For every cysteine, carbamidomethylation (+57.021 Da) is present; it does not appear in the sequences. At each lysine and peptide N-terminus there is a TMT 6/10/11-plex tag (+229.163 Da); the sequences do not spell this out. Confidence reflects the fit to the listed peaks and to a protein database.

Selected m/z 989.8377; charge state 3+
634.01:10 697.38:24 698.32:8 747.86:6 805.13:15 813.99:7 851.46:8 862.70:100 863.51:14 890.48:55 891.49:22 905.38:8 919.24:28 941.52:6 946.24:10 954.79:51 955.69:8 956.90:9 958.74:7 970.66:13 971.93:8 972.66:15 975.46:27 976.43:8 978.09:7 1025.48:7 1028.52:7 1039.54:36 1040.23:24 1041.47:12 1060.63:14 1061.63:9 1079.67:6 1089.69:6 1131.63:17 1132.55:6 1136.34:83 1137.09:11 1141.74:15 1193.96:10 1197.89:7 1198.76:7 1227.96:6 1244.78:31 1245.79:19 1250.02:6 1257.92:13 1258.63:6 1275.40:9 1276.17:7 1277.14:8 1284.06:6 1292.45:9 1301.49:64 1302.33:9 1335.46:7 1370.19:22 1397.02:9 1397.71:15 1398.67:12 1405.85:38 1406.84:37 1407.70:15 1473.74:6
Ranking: unidentified

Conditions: This sample is of Homo sapiens origin. Protein cleavage by trypsin. Note that the data were acquired on Orbitrap Fusion Lumos with CID fragmentation. The fragment scans are low resolution (about ±0.5 m/z).